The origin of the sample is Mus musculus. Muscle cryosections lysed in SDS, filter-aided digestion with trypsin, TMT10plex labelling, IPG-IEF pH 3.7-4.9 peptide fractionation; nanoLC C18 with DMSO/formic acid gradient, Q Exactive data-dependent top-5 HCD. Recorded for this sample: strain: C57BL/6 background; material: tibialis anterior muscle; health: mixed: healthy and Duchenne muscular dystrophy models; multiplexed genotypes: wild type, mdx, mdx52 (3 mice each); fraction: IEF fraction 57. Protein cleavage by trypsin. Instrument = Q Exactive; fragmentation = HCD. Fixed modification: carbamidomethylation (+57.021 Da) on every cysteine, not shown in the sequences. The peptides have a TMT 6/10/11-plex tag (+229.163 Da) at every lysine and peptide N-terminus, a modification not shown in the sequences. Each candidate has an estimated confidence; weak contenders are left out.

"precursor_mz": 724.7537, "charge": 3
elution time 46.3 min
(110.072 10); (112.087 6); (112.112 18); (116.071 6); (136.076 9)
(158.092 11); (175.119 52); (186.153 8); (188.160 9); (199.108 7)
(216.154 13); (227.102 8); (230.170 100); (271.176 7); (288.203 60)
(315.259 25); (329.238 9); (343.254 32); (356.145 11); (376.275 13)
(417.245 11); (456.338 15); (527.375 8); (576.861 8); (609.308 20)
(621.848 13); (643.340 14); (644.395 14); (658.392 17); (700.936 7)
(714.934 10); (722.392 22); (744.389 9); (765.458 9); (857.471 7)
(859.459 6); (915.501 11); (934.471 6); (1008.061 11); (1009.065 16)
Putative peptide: ILAGD[-18.0106]KNYITPEELR, 0.85 / anything else, 0.15
Calculated mass: 2171.2356 Da | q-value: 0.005 | Protein's organism: Mus musculus | Observed mass: 2171.239 Da
Fragment matches: 230.170 = whole tag, 288.203 = y(2), 175.119 = y(1), 343.254 = b(1), 315.259 = a(1), 658.392 = b(8)^2, 456.338 = b(2), 643.340 = y(5), 158.092 = y(1)-NH3, 915.501 = y(14)^2, 417.245 = y(3), 356.145 = PEE internal, 714.934 = b(9)^2, 765.458 = b(10)^2, 136.076 = imm Y, 744.389 = y(6), 227.102 = PE internal, 527.375 = b(3), 576.861 = b(7)^2, 857.471 = y(7), 199.108 = TP internal, 271.176 = y(2)-NH3, 112.087 = imm R-NH3